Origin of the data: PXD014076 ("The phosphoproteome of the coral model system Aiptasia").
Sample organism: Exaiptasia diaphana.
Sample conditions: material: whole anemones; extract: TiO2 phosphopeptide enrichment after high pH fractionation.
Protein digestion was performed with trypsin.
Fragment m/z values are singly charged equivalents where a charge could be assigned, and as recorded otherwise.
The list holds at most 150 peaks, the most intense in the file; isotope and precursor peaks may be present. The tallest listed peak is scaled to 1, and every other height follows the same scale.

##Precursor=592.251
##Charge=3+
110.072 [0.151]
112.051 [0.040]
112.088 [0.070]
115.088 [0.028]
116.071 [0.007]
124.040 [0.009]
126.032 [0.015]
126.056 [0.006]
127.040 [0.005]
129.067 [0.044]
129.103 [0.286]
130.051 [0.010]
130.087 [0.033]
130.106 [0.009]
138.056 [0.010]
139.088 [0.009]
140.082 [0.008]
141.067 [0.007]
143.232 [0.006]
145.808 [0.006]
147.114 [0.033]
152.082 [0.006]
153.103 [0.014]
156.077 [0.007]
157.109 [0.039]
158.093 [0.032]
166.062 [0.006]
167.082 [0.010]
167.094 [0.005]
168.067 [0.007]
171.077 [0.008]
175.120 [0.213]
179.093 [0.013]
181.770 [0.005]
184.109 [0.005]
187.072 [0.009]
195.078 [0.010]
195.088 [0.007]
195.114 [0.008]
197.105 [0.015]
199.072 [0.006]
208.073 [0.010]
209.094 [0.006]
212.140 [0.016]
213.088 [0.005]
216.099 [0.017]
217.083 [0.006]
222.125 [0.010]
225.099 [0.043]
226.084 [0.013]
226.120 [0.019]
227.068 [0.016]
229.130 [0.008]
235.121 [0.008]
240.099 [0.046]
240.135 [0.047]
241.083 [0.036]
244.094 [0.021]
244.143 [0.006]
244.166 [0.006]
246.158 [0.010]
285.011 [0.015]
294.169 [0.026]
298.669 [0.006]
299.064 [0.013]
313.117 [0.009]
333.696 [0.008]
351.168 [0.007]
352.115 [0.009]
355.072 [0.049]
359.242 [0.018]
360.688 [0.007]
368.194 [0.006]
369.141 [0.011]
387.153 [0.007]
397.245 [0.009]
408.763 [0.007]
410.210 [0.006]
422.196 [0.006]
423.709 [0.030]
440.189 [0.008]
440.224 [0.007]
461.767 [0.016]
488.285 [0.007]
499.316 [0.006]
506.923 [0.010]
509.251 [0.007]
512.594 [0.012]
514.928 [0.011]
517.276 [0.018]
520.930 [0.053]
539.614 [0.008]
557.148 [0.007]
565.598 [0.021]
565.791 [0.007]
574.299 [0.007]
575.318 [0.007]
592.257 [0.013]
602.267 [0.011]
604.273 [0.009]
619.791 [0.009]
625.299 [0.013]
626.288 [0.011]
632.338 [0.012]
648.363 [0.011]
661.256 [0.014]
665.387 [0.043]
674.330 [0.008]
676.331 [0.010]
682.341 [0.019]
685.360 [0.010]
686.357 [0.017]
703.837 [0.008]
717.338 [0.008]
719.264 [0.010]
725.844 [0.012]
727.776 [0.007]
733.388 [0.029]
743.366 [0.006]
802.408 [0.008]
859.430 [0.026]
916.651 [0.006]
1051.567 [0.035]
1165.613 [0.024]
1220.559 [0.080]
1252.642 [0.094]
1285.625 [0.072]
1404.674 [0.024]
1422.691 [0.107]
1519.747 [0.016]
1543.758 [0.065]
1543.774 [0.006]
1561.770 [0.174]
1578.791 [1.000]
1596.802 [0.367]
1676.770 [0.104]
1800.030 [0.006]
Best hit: RHS[Phospho]S[Phospho]NRGSTGSEIAR, probability 45%; alternatively RHS[Phospho]SNRGS[Phospho]TGSEIAR, probability 25%; alternatively RHSS[Phospho]NRGS[Phospho]TGSEIAR, probability 15%
The doubt is over which residue is modified.
Precursor neutral mass: 1773.731 Da
What each peak is, assuming the first: 175.120: y1, 110.072: imm H, 112.088: imm R-17, 157.109: y1-18, 158.093: y1-17, 733.388: y7, 859.430: y9-18, 294.169: b2, 359.242: y3, 517.276: y10^2+, 592.257: prec^3+, 632.338: y6, 246.158: y2, 802.408: y8-18, 229.130: y2-17, 488.285: y4, 574.299: y11^2+, 575.318: y5